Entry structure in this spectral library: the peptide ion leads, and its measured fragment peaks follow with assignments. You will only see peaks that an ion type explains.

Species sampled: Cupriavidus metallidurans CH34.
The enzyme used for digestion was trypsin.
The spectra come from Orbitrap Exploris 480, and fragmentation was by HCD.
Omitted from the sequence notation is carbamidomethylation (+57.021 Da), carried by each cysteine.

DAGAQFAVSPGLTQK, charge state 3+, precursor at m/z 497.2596
643.378 <100.0> y6
159.076 <80.7> a2
730.409 <59.7> y7
322.193 <58.2> y6++
546.323 <45.7> y5
187.071 <38.4> b2
376.218 <35.8> y3
315.130 <34.0> b4
155.082 <32.6> internal-PG
590.252 <29.8> b6
244.091 <29.0> b3
258.144 <23.7> y2-NH3
443.188 <19.7> b5
268.165 <18.8> internal-PGL
171.113 <18.4> internal-AV
257.124 <17.4> internal-GAQ
159.113 <17.1> internal-VS-CO
661.297 <16.9> b7
275.171 <16.1> y2
200.104 <15.1> internal-AQ
829.483 <14.7> y8
219.113 <12.5> internal-FA
157.097 <12.5> internal-SP-CO
347.172 <12.4> internal-AQF
573.232 <11.5> b6-NH3
230.112 <10.9> internal-TQ
187.144 <10.2> internal-LT-CO
215.139 <9.6> internal-LT
185.092 <9.6> internal-SP
328.161 <9.3> internal-AGAQ
489.305 <9.2> y4
404.190 <8.8> internal-GAQF
191.118 <8.7> internal-FA-CO
365.708 <8.4> y7++
625.363 <7.8> y6-H2O
276.134 <7.8> internal-QF
242.113 <7.8> internal-SPG
212.103 <7.4> internal-TQ-H2O
187.108 <7.1> internal-VS
248.141 <6.7> internal-QF-CO
297.119 <6.4> b4-H2O
287.135 <6.3> a4
169.096 <5.8> internal-VS-H2O
Match probability: 99%

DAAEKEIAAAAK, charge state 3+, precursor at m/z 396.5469
159.076 <100.0> a2
129.102 <77.2> y1-H2O
187.071 <34.3> b2
147.113 <32.8> y1
431.260 <29.3> y5
360.224 <28.6> y4
218.149 <27.3> y2
289.187 <24.4> y3
673.385 <19.3> y7
143.081 <18.4> internal-AA
130.086 <17.5> y1-NH3
240.134 <17.4> internal-EK-H2O
644.285 <16.7> b6
173.092 <15.0> internal-AE-CO
544.345 <14.1> y6
401.246 <12.9> y8++
214.118 <10.9> internal-AAA
201.087 <9.4> internal-AE
458.226 <9.0> internal-AEKE
801.480 <8.8> y8
501.285 <7.0> y10++
626.278 <6.5> b6-H2O
285.155 <6.2> internal-AAAA
258.109 <6.1> b3
200.139 <5.6> y2-H2O
456.760 <5.2> y9-H2O++
258.146 <4.6> internal-EK
329.181 <4.4> internal-AEK
655.378 <4.1> y7-H2O
256.165 <2.7> internal-IAA
492.277 <2.6> y10-H2O++
392.731 <2.6> y8-NH3++
387.146 <2.5> b4
271.175 <2.2> y3-H2O
385.207 <2.1> internal-EIAA
757.378 <1.9> b7
327.202 <1.6> internal-IAAA
Match probability: 99%

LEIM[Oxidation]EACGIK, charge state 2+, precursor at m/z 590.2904
215.139 <100.0> a2
243.134 <62.9> b2
873.444 <27.6> y8-CH4SO
129.102 <26.8> y1-H2O
824.361 <22.9> y7
147.113 <21.6> y1
760.360 <21.4> y7-CH4SO
677.328 <21.2> y6
548.285 <17.0> y5
477.247 <15.1> y4
130.086 <13.7> y1-NH3
317.219 <7.5> y3
1002.497 <7.2> y9-CH4SO
437.227 <6.2> y8-CH4SO++
225.123 <5.7> b2-H2O
469.225 <5.2> y8++
1066.491 <4.7> y9
659.325 <4.2> y6-H2O
133.043 <3.6> C(cam) immonium
Match probability: 99%